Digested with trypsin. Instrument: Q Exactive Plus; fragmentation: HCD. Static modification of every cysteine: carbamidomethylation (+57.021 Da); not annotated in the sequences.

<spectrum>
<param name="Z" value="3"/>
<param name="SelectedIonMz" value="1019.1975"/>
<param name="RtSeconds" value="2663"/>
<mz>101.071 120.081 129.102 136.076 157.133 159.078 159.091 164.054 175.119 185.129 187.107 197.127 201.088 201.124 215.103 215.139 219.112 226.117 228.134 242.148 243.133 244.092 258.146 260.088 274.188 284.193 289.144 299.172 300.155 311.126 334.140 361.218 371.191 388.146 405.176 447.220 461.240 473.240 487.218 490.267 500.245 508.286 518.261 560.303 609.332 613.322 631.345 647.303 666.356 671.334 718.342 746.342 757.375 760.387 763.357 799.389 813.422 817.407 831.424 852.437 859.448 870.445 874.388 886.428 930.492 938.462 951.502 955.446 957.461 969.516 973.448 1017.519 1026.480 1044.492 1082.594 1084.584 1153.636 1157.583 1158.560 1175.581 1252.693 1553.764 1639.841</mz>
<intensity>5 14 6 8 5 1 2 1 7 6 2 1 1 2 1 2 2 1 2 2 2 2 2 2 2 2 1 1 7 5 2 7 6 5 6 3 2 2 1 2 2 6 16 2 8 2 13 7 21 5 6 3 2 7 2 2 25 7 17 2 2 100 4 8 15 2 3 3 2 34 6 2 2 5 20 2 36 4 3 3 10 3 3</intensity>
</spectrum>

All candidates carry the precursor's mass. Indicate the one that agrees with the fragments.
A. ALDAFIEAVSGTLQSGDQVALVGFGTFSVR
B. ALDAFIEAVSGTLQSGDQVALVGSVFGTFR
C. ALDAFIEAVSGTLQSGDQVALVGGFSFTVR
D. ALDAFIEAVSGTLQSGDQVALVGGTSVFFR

A fits best.

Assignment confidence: 0.99
Identified fragments: 870.45 is y8; 1153.64 is y11; 969.52 is y9; 813.42 is y7; 666.36 is y6; 1082.59 is y10; 831.42 is b8; 518.26 is b5; 930.49 is b9; 120.08 is imm(F); 631.35 is b6; 1252.69 is y12; 609.33 is y5; 361.22 is y3; 300.16 is b3; 175.12 is y1; 760.39 is b7; 371.19 is b4; 508.29 is y4; 185.13 is b2; 388.15 is internal-QSGD; 157.13 is a2; 101.07 is imm(Q); 1157.58 is b12-H2O; 447.22 is internal-LDAF; 951.50 is y9-H2O; 1639.84 is y16; 1175.58 is b12; 500.25 is b5-H2O; 490.27 is a5; 1017.52 is b10; 242.15 is internal-LQ; 852.44 is y8-H2O; 334.14 is internal-DAF; 243.13 is internal-IE; 244.09 is internal-DQ; 219.11 is internal-AF; 274.19 is y2; 461.24 is internal-AFIE; 260.09 is internal-SGD; 187.11 is internal-VS; 228.13 is internal-QV; 258.15 is internal-AVS; 215.14 is internal-TL; 197.13 is internal-TL-H2O; 299.17 is internal-QVA; 159.08 is internal-GT; 201.09 is internal-EA